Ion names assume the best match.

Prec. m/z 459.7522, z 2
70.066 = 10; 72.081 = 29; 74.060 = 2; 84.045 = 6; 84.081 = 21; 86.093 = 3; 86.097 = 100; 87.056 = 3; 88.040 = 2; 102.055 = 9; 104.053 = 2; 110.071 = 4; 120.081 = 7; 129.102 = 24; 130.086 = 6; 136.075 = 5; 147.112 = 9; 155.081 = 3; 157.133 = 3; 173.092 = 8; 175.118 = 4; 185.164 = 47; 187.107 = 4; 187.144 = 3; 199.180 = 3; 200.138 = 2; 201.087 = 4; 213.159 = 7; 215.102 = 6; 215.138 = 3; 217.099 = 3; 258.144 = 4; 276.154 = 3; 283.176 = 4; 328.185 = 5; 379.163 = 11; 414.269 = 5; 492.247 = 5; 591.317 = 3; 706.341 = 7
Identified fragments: imm. L/I (86.10); a2 (185.16); imm. V (72.08); y1-H2O (129.10); imm. K-NH3 (84.08); y3 (379.16); y1 (147.11); imm. E (102.06); y6 (706.34); b2 (213.16); imm. E-H2O (84.05); int VD (215.10); y1-NH3 (130.09); b3 (328.19); y4 (492.25); int VD-CO (187.11); y2-H2O (258.14); int IC (217.10); y2 (276.15); y5 (591.32); imm. D (88.04)
Candidate: LVDVICEK
Est. probability: 99%
Lower-ranked matches: none close
Formula: C40H71N9O13S | Mass error: +0.7 ppm | Share of listed intensity explained: 80% | Backbone bonds with an ion: 6 of 7 | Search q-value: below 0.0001 | Neutral mass: 917.490 Da | Order taken from the database: L1-V2

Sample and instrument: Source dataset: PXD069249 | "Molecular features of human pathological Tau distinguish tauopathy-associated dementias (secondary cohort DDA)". The biological material was derived from Homo sapiens. Conditions of this sample: material: brain tissue, Brodmann area 39; extract: sarkosyl-insoluble fraction; clinical group: progressive supranuclear palsy. Protease for the digest: trypsin. The mass spectrometer used was Q Exactive HF, with HCD as the fragmentation method.